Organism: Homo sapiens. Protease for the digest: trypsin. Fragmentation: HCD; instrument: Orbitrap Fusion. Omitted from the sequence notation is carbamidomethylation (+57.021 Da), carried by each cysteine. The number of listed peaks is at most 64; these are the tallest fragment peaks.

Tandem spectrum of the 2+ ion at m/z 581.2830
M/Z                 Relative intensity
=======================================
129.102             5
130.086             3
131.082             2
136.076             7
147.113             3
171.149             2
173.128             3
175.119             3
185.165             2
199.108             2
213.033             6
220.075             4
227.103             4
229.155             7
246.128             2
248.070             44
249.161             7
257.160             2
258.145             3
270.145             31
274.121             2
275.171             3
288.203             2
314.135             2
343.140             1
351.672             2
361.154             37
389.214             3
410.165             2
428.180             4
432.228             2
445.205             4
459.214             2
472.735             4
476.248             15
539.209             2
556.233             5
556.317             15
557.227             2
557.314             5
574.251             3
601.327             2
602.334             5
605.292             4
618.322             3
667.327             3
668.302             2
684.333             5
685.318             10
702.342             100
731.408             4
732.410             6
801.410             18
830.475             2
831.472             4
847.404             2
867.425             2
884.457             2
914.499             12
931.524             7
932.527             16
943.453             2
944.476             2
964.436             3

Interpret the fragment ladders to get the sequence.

Neutral precursor mass: 1160.551 Da, from m/z 581.2830 at charge 2+.

For the y series, read from the C-terminus and start from water plus a proton (19.018):
y1 147.113: +128.095 = K
y2 275.171: +128.058 = Q
y3 389.214: +114.043 = N
y4 476.248: +87.034 = S
y5 605.292: +129.044 = E
y6 702.342: +97.050 = P
y7 801.410: +99.068 = V
y8 914.499: +113.089 = L/I
Delta mass, final y ion to intact peptide (MH+): 247.06 = a gap that may be C(+57.02) + S (this step gives no order)

b series, reading in from the N-terminus, initial value a proton (1.007):
b2 248.070: +247.063 = a gap that may be C(+57.02) + S (this step gives no order)
b3 361.154: +113.084 = L/I

Together the steps give [247.063]LVPESNQK, with each open stretch written as its mass. L is written for L/I.

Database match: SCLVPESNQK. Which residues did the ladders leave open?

- SC[+57.0215]: calculated 247.063, observed 247.063
The whole peptide comes to 1160.550 Da, against 1160.551 measured.

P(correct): 99%
Matched peaks:
m/z 147.113: y1
m/z 275.171: y2
m/z 389.214: y3
m/z 476.248: y4
m/z 605.292: y5
m/z 702.342: y6
m/z 351.672: y6(2+)
m/z 801.410: y7
m/z 914.499: y8
m/z 248.070: b2
m/z 361.154: b3
m/z 129.102: y1-H2O
m/z 130.086: y1-NH3
m/z 257.160: y2-H2O
m/z 258.145: y2-NH3
m/z 684.333: y6-H2O
m/z 685.318: y6-NH3
m/z 343.140: b3-H2O
m/z 668.302: b6-H2O
m/z 220.075: a2
m/z 199.108: int(PE-CO)
m/z 227.103: int(PE)
m/z 246.128: int(CL-CO)
m/z 274.121: int(CL)
m/z 314.135: int(PES)
m/z 428.180: int(PESN)
m/z 556.233: int(PESNQ)